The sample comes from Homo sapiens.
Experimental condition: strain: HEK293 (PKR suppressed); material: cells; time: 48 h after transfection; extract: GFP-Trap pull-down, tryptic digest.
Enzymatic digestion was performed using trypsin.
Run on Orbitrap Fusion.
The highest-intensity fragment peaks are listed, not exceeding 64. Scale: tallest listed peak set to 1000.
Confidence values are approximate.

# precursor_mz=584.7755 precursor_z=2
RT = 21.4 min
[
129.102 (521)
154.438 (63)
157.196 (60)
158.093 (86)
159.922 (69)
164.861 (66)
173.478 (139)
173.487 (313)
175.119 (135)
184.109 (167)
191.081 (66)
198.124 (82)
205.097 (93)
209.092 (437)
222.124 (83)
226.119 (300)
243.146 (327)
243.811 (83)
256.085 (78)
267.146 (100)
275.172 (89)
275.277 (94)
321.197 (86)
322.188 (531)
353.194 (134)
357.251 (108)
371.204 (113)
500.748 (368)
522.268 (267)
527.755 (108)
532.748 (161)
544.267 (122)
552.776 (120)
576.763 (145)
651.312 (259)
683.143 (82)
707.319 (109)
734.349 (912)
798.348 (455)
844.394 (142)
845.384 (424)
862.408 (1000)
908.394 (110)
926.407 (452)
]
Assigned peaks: 175.119 -> y1, 322.188 -> y2, 522.268 -> y4, 651.312 -> y5, 798.348 -> y6, 926.407 -> y7, 527.755 -> y8 2+, 243.146 -> b2, 371.204 -> b3, 158.093 -> y1-NH3, 734.349 -> y6-CH4SO, 862.408 -> y7-CH4SO, 908.394 -> y7-H2O, 226.119 -> b2-NH3, 353.194 -> b3-H2O, 552.776 -> precursor-CH4SO 2+
Best hit: NKQM[Oxidation]EAEFR
Estimated confidence: near certain
Elemental formula: C48H77N15O17S
Intensity explained: 55%
Bonds covered: 7 of 8
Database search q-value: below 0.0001
Organism: Homo sapiens
Order not shown by the fragments: A6-E7